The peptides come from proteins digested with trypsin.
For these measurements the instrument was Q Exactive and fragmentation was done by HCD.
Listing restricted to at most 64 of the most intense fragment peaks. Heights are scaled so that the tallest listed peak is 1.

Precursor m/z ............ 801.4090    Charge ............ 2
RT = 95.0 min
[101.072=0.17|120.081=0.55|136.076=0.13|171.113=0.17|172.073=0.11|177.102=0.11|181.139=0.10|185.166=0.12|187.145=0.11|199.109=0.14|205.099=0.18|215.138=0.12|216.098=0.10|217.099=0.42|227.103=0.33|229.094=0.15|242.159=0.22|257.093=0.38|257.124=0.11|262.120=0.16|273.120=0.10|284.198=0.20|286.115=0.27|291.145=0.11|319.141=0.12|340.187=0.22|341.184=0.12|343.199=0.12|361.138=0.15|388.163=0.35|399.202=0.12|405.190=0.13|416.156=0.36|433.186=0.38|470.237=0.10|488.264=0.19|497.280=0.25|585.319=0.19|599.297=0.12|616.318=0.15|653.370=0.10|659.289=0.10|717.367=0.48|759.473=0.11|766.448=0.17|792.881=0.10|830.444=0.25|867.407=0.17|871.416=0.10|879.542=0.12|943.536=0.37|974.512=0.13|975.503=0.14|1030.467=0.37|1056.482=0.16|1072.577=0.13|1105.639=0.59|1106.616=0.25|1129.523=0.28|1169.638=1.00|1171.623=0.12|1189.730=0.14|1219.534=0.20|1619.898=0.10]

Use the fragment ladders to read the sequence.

The precursor has m/z 801.4090 and charge 2+, which gives a neutral mass of 1600.803 Da.

y series (read from the C-terminus; start 19.018, water plus a proton):
y? 242.159: +223.141 = a gap that this step does not resolve
y? 488.264: +246.105 = maybe M(+15.99) + V; order not shown
y? 616.318: +128.054 = Q
y? 717.367: +101.049 = T
y? 830.444: +113.077 = L/I
y? 943.536: +113.092 = L/I
y? 1072.577: +129.041 = E
y? 1169.638: +97.061 = P
MH+ exceeds the last y ion by 432.17, corresponding to a gap that this step does not resolve

The b ladder begins at 1.007 (a proton) and is read from the N-terminus:
b2 205.099: +204.092 = maybe F + G; order not shown
b3 262.120: +57.021 = G
b4 319.141: +57.021 = G
b5 433.186: +114.045 = N
b7 659.289: +226.103 = maybe E + P; order not shown

Result: <204.092>GGNPELLTQ<246.105><223.141>, incomplete where a mass is shown. L = Leu or Ile.

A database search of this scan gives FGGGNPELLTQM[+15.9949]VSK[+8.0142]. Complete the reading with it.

FG accounts for the 204.092 gap (calc. 204.090).
M[+15.9949]V accounts for the 246.105 gap (calc. 246.104).
SK[+8.0142] accounts for the 223.141 gap (calc. 223.141).
The whole peptide comes to 1600.801 Da, against 1600.803 measured.

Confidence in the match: confident
Marked peaks:
101.072 immonium Q
120.081 immonium F
172.073 int(GGG)
177.102 a2
205.099 b2
229.094 int(GGN)
242.159 y2
262.120 b3
286.115 int(GGGN)
291.145 a4
319.141 b4
340.187 int(PEL)
343.199 int(LTQ)
405.190 a5
416.156 b5-NH3
433.186 b5
488.264 y4
585.319 y10++
599.297 y5-NH3
616.318 y5
653.370 y6-CH4SO
659.289 b7
717.367 y6
792.881 prec-NH3++
830.444 y7
879.542 y8-CH4SO
943.536 y8
1072.577 y9
1105.639 y10-CH4SO
1169.638 y10